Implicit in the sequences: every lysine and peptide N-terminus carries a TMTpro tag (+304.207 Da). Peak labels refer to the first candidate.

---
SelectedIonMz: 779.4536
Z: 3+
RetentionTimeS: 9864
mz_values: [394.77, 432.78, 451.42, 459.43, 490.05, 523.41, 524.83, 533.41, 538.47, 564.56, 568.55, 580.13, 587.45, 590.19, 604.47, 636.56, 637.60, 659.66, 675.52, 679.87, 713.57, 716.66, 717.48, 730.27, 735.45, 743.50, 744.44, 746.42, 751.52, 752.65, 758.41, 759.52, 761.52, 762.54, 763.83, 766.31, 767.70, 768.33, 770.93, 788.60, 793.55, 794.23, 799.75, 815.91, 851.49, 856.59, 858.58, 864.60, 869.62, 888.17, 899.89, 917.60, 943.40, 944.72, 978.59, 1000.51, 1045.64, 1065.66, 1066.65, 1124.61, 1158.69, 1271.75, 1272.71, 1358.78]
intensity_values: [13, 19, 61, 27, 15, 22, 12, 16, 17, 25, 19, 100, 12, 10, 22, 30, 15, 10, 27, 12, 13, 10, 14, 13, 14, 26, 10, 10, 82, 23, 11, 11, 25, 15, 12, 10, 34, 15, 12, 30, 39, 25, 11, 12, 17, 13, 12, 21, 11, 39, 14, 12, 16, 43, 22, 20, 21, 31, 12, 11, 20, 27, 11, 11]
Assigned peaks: 451.42 = y1; 490.05 = y5++; 533.41 = y6++; 580.13 = b7++; 587.45 = y2-NH3; 590.19 = y7++; 604.47 = y2; 636.56 = b8++; 675.52 = b3; 679.87 = b9++; 751.52 = y3; 752.65 = y3 iso1; 788.60 = b4; 793.55 = b11++; 864.60 = y4; 888.17 = y12++; 917.60 = b5; 978.59 = y5; 1045.64 = b6; 1065.66 = y6; 1066.65 = y6 iso1; 1158.69 = b7; 1271.75 = b8; 1272.71 = b8 iso1; 1358.78 = b9
Possible identities:
1. QEIIEQLLSNIFH[Oxidation]K | probable
Modifications: oxidation on H13; Chemical formula: C94[13C]14H176N22[15N]4O30; Mass error: -0.3 ppm; Explained intensity: 53%; Bond coverage: 12 of 13; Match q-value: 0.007; Taxon: Homo sapiens; Precursor neutral mass: 2335.339 Da

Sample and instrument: Sample source (organism): Homo sapiens. The sample was digested using trypsin. Data were collected with CID fragmentation on Orbitrap Fusion Lumos. MS2 resolution: low (0.5 m/z tolerance).